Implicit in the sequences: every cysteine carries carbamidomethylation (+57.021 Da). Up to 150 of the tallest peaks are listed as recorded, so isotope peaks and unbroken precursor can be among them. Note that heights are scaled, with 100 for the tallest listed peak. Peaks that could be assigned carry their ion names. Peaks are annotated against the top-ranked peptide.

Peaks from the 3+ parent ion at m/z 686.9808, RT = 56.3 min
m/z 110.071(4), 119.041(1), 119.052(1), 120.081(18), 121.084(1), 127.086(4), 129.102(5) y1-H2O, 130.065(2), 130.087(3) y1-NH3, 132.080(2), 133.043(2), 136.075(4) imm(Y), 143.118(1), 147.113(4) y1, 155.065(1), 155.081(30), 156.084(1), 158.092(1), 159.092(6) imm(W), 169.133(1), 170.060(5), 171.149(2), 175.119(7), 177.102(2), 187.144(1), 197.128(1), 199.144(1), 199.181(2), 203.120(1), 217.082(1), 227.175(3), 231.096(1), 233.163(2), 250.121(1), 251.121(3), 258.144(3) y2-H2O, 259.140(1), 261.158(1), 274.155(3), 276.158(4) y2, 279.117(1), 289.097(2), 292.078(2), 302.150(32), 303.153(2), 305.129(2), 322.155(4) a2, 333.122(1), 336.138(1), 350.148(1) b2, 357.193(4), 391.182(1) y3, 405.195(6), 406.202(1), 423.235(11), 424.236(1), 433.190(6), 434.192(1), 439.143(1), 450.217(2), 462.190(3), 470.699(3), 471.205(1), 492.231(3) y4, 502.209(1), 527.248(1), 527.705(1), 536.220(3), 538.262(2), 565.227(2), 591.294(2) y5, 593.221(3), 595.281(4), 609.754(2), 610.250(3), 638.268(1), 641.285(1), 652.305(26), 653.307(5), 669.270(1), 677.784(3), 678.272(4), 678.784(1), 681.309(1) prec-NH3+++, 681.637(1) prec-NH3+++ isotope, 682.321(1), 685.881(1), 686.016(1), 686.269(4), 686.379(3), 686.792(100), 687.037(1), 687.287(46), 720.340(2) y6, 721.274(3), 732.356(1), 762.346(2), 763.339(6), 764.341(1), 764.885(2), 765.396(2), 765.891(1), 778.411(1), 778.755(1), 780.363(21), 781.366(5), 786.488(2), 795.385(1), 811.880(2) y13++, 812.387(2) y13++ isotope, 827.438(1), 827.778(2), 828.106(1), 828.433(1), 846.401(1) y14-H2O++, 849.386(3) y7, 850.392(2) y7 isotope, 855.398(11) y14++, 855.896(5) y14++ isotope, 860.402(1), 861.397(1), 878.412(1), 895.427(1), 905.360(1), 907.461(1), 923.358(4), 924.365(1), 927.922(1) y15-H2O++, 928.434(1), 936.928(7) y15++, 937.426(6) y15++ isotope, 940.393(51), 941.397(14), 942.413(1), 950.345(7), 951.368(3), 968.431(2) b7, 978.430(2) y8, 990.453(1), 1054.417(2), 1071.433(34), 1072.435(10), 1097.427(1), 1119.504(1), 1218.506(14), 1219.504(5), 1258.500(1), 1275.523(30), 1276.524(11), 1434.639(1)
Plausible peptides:
1) WYSPRDYIEEEVTDEK (prob. 90%)
Modifications: none | Elemental formula: C92H131N21O33 | Monoisotopic mass: 2057.9218 Da | Precursor error: -0.6 ppm | Explained intensity: 12% | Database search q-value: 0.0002 | Protein's organism: Mus musculus | Neutral mass: 2057.921 Da

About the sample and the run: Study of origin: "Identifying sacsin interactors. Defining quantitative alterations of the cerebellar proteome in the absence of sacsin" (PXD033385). Species in the dataset: Homo sapiens and Mus musculus. Conditions of this sample: strain: C57BL/6; material: cerebellum; genotype: wild type; extract: whole tissue lysate (8 M urea); method: Orbitrap Exploris 480. Protease for the digest: trypsin. Which fragmentation method? HCD.